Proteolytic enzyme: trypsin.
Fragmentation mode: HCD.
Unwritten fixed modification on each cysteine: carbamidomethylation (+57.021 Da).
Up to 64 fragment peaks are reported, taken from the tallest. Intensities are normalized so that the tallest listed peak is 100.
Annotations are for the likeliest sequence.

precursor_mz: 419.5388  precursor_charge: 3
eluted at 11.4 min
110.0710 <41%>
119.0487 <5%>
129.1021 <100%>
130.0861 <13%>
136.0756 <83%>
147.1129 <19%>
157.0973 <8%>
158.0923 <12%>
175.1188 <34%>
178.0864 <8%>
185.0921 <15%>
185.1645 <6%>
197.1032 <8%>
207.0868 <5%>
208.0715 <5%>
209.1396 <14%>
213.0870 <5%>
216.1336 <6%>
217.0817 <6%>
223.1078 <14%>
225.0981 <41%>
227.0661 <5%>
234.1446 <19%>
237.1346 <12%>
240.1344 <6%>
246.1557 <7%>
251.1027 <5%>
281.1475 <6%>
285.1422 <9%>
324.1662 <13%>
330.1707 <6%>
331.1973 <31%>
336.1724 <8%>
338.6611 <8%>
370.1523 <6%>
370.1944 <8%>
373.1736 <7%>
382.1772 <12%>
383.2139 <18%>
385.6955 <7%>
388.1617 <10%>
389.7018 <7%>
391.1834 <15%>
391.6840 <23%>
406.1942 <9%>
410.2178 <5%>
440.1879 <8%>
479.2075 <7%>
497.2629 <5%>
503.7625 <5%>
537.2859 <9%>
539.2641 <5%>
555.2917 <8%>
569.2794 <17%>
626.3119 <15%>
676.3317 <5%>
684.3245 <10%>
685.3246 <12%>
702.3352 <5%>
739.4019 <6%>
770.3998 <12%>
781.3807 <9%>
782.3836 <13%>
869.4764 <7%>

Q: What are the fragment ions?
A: y1 +K at 147.1129; y2 +S at 234.1446; y3 +P at 331.1973; y5 +HS at 555.2917; y7(2+) +SQ at 385.6955; y9(2+) +HV at 503.7625; y9(3+) at 336.1724; b2 +YS at 251.1027; b3 +H at 388.1617; y1-H2O at 129.1021; y1-NH3 at 130.0861; y2-H2O at 216.1336; y3-H2O(2+) at 157.0973; b3-H2O at 370.1523; a2 at 223.1078; internal SHV at 324.1662; internal SQHS at 440.1879; imm H at 110.0710; imm Y at 136.0756

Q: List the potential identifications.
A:
* YSHVSQHSPSK (prob. 99%)